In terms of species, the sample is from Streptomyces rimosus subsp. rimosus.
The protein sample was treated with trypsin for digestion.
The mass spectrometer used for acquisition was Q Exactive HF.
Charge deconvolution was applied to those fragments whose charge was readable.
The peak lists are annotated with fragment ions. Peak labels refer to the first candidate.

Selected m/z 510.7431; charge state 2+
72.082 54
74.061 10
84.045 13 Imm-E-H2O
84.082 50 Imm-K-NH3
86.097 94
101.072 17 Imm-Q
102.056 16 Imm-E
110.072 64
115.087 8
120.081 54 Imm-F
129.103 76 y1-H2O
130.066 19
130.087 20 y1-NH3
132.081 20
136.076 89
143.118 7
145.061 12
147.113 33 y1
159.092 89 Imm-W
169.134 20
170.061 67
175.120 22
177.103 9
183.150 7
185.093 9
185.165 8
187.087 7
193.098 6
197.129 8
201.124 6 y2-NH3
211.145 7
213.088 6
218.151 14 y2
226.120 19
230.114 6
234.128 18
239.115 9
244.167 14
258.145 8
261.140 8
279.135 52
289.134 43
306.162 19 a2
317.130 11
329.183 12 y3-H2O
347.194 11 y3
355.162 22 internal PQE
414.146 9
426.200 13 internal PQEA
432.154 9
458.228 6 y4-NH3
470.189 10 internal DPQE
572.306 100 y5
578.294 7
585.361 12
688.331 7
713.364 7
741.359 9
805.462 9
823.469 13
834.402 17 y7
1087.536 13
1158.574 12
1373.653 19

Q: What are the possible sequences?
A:
1. WFDPQEAK (99%)

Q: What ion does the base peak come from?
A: m/z 572.306 is y5: the last 5 residues (PQEAK), charge 1+.

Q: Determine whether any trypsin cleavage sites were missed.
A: Zero.